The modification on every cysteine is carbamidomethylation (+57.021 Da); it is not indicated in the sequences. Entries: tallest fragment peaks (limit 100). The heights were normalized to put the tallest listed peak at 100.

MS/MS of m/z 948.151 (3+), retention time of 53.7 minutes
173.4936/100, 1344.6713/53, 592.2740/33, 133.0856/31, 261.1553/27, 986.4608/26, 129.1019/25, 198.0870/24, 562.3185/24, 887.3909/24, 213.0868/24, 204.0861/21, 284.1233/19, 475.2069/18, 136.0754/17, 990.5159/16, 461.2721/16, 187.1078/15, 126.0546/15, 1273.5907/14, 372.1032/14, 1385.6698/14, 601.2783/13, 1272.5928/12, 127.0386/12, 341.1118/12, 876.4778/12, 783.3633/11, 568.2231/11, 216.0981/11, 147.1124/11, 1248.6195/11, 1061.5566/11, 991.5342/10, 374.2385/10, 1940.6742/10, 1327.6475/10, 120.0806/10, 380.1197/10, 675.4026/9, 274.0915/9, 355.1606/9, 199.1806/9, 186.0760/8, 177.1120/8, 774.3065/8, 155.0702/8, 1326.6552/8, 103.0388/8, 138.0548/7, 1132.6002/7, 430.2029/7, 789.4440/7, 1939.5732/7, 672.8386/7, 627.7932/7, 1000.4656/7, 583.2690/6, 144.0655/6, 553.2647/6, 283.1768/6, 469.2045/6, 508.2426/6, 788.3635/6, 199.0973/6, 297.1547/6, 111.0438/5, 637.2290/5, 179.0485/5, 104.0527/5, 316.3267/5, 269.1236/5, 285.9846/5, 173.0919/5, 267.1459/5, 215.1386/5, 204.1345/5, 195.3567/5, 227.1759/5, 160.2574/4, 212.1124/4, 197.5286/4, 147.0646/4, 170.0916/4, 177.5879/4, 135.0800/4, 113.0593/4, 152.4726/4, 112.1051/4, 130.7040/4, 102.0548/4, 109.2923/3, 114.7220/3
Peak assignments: y14 at 1344.6713 | b12-H2O^2+ at 592.2740 | y3 at 261.1553 | b10 at 986.4608 | y1-H2O at 129.1019 | y6 at 562.3185 | b9 at 887.3909 | PDA internal at 284.1233 | y10 at 990.5159 | y5 at 461.2721 | y2-NH3 at 187.1078 | b13 isotope at 1273.5907 | b14 at 1385.6698 | b12^2+ at 601.2783 | b13 at 1272.5928 | y9 at 876.4778 | y1 at 147.1124 | y11 at 1061.5566 | y4 at 374.2385 | y14-NH3 at 1327.6475 | y7 at 675.4026 | PDAA internal at 355.1606 | b8 at 774.3065 | y14-H2O at 1326.6552 | y12 at 1132.6002 | y8 at 789.4440 | y14^2+ at 672.8386 | b13-H2O^2+ at 627.7932 | PDAAN internal at 469.2045 | Imm-M at 104.0527 | y2 at 204.1345
Sequence: TKN[-17.0265]GDSGMLVNTALLPDAANSNITSIGGK
Confidence: medium

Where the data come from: The digesting enzyme was trypsin. Instrument: Orbitrap Fusion, HCD.